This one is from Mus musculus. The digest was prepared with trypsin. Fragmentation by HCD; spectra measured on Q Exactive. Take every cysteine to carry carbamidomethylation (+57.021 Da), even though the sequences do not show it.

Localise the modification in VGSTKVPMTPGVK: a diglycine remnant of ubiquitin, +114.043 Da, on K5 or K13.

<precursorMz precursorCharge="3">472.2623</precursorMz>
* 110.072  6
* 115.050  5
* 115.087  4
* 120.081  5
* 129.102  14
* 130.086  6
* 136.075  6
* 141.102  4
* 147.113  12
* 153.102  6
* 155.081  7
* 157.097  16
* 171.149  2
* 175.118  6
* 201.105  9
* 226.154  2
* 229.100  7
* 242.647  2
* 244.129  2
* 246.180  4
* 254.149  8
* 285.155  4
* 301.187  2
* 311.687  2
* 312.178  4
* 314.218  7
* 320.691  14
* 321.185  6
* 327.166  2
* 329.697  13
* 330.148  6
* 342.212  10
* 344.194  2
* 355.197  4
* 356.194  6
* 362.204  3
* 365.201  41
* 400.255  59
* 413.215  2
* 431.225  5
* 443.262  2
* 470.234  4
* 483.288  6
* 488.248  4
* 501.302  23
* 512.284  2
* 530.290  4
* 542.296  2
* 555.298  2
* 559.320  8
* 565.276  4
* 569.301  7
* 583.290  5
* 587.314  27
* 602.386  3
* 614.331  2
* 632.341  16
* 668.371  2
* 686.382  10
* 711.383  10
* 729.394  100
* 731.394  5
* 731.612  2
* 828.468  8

The modification is assigned to K5: VGSTK(gg)VPMTPGVK. ion(s): y7++ at 365.201, y4 at 400.255 and y7 at 729.394 | fits: K5 | does not fit: K13.

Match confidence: 99%
Matched peaks: 729.394: y7; 400.255: y4; 365.201: y7++; 587.314: b5; 501.302: y5; 157.097: b2; 632.341: y6; 129.102: a2; 147.113: y1; 342.212: int. K(gg)V; 711.383: y7-H2O; 686.382: b6; 201.105: int. PM-CO; 254.149: int. PGV; 828.468: y8; 559.320: a5; 569.301: b5-H2O; 229.100: int. PM; 314.218: int. K(gg)V-CO; 155.081: int. PG; 356.194: y7-H2O++; 483.288: y5-H2O; 130.086: y1-NH3; 330.148: int. PMT; 583.290: int. PMTPGV; 431.225: int. STK(gg); 285.155: b5-H2O++; 530.290: int. STK(gg)V; 488.248: int. GSTK(gg); 355.197: int. TPGV; 246.180: y2; 244.129: b3; 327.166: b4-H2O; 614.331: y6-H2O; 668.371: b6-H2O; 344.194: int. TK(gg); 413.215: int. STK(gg)-H2O; 443.262: int. TK(gg)V